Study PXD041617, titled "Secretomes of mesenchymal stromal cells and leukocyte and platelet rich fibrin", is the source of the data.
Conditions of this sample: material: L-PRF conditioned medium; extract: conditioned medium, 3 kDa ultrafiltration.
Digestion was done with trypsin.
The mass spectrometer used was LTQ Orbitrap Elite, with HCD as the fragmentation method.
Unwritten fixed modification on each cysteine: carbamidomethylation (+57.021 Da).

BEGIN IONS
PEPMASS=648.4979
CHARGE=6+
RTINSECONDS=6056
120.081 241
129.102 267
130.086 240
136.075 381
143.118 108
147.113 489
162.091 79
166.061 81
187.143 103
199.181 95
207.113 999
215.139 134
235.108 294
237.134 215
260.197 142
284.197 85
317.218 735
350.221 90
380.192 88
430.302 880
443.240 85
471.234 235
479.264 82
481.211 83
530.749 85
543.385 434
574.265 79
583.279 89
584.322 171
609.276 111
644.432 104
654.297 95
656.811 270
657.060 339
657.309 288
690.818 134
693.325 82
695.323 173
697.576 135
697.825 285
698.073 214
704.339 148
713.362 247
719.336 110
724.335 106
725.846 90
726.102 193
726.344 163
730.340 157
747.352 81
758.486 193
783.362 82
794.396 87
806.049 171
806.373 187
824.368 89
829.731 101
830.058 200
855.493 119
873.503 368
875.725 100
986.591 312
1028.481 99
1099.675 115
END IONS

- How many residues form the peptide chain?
  Number of residues: 35.

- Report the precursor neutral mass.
  3884.944 Da = 6 × (m/z − 1.00728).

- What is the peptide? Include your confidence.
  SFVHLEPMSHELPCGHTQTVQAHYILN(+0.98)GGTLLGLK
Confidence: 99%

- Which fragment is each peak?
  147.11 (y1), 260.20 (y2), 317.22 (y3), 430.30 (y4), 543.39 (y5), 644.43 (y6), 758.49 (y8), 873.50 (y9), 986.59 (y10), 1099.68 (y11), 235.11 (b2), 471.23 (b4), 584.32 (b5), 713.36 (b6), 1028.48 (b9), 583.28 (b10^2), 704.34 (b12^2), 730.34 (b19^3), 806.05 (b21^3), 829.73 (b22^3), 129.10 (y1-H2O), 130.09 (y1-NH3), 855.49 (y9-H2O), 574.27 (b10-H2O^2), 207.11 (a2), 443.24 (a4), 187.14 (TL-CO internal), 215.14 (TL internal), 237.13 (VH internal), 284.20 (LLG internal), 350.22 (VHL internal), 380.19 (HLE internal), 479.26 (VHLE internal), 695.32 (PMSHEL internal), 120.08 (immonium F), 136.08 (immonium Y)

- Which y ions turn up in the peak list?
  y1, y2, y3, y4, y5, y6, y8, y9, y10 and y11.

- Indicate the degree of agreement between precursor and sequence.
  Referenced to the computed m/z of 648.4963, the error is +2.5 ppm.

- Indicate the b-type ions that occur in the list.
  b2, b4, b5, b6, b9, b10, b12, b19, b21 and b22.

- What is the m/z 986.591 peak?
  m/z 986.591 is y10: the last 10 residues (LNGGTLLGLK), charge 1+.